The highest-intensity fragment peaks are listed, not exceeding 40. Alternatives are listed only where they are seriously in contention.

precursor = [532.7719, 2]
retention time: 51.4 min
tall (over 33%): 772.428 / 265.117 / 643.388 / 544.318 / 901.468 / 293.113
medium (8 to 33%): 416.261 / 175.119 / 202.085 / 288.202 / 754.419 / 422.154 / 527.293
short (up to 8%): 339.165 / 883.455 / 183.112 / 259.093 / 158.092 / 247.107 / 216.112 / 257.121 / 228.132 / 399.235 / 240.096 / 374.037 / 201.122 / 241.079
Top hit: YEEVQQLR
Match probability: 99%
Modified residues: none
Monoisotopic mass: 1063.5298 Da
Precursor mass error: -0.5 ppm
Matched intensity: 92%
Measured neutral mass: 1063.529 Da
Stretches of unproven order: none
Peaks accounted for:
ion	m/z
y1-NH3	158.092
y1	175.119
int(VQ)	228.132
int(EE-H2O)	241.079
int(QQ)	257.121
int(EE)	259.093
a2	265.117
y2	288.202
b2	293.113
y3-NH3	399.235
y3	416.261
b3	422.154
y4-NH3	527.293
y4	544.318
y5	643.388
y6-H2O	754.419
y6	772.428
y7-H2O	883.455
y7	901.468

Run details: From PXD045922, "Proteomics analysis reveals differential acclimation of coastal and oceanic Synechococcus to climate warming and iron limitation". The sample: organism: Synechococcus sp; material: cells; medium: Aquil synthetic seawater. The proteins had been digested by trypsin. Instrument | Q Exactive.